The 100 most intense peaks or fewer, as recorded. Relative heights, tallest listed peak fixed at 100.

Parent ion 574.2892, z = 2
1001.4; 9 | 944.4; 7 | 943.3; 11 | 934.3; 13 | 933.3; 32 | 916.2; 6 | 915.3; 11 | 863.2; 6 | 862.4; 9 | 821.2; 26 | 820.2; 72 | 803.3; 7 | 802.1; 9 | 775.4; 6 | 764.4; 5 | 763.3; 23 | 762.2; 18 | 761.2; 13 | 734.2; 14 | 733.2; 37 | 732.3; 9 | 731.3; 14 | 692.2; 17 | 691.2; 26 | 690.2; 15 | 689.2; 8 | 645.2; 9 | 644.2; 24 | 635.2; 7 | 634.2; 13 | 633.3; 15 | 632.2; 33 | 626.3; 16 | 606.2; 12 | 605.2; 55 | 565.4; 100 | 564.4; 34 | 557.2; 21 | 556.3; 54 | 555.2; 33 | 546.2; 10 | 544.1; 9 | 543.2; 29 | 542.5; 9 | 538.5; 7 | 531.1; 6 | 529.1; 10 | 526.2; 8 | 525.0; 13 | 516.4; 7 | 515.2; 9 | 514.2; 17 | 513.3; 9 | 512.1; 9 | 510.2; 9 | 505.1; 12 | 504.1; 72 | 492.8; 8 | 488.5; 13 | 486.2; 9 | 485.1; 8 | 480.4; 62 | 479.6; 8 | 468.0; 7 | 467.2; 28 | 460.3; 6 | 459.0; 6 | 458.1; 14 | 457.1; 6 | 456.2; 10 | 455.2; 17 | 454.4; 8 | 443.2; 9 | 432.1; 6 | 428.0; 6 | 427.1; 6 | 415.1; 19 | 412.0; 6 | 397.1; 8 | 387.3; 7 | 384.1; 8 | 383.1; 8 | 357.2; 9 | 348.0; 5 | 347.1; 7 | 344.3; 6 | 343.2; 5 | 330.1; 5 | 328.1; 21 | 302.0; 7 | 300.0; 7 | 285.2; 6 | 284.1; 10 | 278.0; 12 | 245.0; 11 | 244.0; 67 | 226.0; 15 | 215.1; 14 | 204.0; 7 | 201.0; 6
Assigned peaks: [(215.1, "b2"), (278.0, "y2"), (300.0, "a3"), (328.1, "b3"), (397.1, "b4-H2O"), (415.1, "b4"), (467.2, "y8²⁺"), (486.2, "y4-H2O"), (504.1, "y4"), (505.1, "y4+i"), (543.2, "b5"), (544.1, "b5+i"), (565.4, "parent-H2O²⁺"), (605.2, "y5"), (606.2, "y5+i"), (626.3, "b6-H2O"), (644.2, "b6"), (645.2, "b6+i"), (733.2, "y6"), (734.2, "y6+i"), (820.2, "y7"), (821.2, "y7+i"), (933.3, "y8"), (934.3, "y8+i"), (1001.4, "b9")]
Candidate: VDISQTPEMK 0.99
Mods: none
Elemental formula: C48H82N12O18S
Intensity explained: 41%
Bonds covered: 7 of 9
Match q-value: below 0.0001
From protein: D-alanyl-D-alanine endopeptidase (pbpG, P0AFI5)
Position in protein: 90-99
Neutral mass: 1146.564 Da
Residues whose order the peaks leave open: V1-D2, P7-E8

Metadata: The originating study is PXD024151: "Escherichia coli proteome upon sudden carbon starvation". Organism(s): Escherichia coli. The sample: material: cells. Proteins were digested with trypsin. Spectra were acquired by CID fragmentation; the instrument was LTQ Orbitrap Elite. Low-resolution MS/MS; allow 0.5 m/z on fragment masses.